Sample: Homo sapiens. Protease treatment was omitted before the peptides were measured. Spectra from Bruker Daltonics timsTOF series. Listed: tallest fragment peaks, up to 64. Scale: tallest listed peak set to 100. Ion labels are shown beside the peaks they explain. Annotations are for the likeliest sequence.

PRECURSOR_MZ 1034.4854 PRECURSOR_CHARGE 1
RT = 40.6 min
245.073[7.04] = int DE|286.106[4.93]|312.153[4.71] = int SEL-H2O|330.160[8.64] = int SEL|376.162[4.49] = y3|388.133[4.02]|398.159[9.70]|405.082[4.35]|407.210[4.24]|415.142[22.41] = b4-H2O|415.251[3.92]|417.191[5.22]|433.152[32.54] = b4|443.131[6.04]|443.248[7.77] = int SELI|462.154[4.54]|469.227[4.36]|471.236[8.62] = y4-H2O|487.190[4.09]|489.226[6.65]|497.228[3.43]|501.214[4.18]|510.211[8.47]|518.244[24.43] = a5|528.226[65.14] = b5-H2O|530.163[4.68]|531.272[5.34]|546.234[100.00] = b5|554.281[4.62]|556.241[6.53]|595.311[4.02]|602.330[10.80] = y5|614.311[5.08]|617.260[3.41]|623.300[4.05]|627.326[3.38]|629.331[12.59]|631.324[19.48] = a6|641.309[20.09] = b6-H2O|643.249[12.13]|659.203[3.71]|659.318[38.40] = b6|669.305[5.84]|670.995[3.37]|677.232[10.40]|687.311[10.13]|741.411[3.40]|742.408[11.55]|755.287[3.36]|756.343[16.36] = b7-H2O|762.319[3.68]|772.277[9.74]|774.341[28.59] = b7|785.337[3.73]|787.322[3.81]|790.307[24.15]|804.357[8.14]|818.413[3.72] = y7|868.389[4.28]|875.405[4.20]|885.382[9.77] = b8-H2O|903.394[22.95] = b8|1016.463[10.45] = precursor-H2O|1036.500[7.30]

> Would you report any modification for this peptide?
No modification to report.

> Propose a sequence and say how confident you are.
- SESELIDEL [99%]

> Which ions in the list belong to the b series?
b4, b5, b6, b7 and b8.